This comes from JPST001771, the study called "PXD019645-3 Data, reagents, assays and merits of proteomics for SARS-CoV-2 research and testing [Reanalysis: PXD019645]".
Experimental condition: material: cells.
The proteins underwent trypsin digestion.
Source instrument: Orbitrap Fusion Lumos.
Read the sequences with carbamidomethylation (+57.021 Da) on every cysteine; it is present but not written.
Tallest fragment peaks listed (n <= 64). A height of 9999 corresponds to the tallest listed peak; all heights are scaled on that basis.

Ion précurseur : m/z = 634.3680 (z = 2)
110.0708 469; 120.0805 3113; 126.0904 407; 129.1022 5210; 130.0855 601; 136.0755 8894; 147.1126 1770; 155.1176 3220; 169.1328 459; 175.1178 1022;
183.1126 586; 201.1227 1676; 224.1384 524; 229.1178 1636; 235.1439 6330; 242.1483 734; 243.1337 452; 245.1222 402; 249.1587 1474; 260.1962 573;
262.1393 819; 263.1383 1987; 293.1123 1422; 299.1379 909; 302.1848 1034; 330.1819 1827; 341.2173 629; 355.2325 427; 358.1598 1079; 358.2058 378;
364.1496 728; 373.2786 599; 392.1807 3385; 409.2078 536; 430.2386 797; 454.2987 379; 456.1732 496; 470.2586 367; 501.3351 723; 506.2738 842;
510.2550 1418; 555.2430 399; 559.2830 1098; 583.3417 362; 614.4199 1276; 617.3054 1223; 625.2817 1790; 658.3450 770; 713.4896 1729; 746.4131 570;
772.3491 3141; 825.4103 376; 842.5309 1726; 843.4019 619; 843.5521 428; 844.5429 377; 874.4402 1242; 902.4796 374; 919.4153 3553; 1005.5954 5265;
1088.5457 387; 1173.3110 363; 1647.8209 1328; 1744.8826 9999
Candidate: VYYEVIQLIK
ID confidence: 0.99
Modifications: none
Precursor error: -0.7 ppm
Observed mass: 1266.721 Da
Annotated peaks: 136.0755: Y immonium | 235.1439: a2 | 1005.5954: y8 | 129.1022: y1-H2O | 392.1807: YEV internal | 263.1383: b2 | 147.1126: y1 | 713.4896: y6 | 842.5309: y7 | 614.4199: y5 | 501.3351: y4 | 341.2173: VIQ internal | 130.0855: y1-NH3 | 373.2786: y3 | 260.1962: y2 | 456.1732: YYE internal | 355.2325: IQL internal | 555.2430: b4 | 454.2987: VIQL internal | 470.2586: EVIQ internal